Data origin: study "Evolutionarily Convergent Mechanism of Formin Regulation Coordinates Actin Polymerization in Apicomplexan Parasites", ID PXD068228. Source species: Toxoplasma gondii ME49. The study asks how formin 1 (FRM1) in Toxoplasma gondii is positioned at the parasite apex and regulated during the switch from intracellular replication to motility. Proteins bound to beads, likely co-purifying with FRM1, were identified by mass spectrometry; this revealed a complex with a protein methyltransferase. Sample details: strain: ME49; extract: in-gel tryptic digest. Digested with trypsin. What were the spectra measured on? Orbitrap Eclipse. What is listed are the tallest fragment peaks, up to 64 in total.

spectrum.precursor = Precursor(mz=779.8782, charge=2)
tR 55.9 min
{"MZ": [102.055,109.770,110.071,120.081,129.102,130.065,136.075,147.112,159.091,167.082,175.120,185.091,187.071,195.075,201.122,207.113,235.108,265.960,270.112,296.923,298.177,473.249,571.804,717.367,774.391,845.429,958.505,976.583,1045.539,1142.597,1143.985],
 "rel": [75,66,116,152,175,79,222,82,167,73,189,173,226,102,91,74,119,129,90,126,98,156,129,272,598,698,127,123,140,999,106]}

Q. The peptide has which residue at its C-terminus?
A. Arginine, i.e. R.

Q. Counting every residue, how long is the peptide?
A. Number of residues: 15.

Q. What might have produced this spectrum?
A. {"ETGEPSIAGPFPNSR": "99%"}

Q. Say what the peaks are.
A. {"102.055": "a1", "120.081": "Imm-F", "167.082": "int PS-18", "175.120": "y1", "185.091": "int PS", "187.071": "int GE", "201.122": "int SI", "270.112": "b3-18", "298.177": "int PSI", "473.249": "y4", "571.804": "y11^2", "717.367": "y6", "774.391": "y7", "845.429": "y8", "958.505": "y9", "1045.539": "y10", "1142.597": "y11"}

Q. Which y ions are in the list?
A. y1, y4, y6, y7, y8, y9, y10 and y11.

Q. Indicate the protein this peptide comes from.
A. CLU central domain-containing protein (TGME49_298010, S8FEI7), residues 1099 to 1113.